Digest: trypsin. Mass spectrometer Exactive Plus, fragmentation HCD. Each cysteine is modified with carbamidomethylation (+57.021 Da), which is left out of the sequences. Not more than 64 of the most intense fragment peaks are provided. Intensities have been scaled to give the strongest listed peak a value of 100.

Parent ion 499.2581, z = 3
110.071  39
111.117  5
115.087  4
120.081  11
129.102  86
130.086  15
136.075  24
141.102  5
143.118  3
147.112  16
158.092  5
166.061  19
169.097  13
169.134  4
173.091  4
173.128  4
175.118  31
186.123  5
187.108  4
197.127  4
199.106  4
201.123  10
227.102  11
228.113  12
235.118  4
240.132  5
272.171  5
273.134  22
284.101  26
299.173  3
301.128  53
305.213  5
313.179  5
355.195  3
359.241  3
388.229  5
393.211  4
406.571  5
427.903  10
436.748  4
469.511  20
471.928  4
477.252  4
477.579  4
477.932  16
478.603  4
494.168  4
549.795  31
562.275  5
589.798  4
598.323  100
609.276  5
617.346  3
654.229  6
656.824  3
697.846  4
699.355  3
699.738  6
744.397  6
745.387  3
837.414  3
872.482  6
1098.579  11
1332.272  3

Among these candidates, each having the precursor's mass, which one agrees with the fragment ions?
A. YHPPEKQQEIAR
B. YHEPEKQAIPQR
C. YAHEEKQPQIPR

It's A: YHPPEKQQEIAR.

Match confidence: 99%
Fragment assignments:
110.071,Imm-H
136.075,Imm-Y
158.092,y1-NH3
175.118,y1
199.106,internal PE-CO
227.102,internal PE
235.118,internal HP
273.134,a2
301.128,b2
355.195,internal PEK
359.241,y3
436.748,y7++
549.795,y9++
589.798,y10-NH3++
598.323,y10++
744.397,y6
872.482,y7
1098.579,y9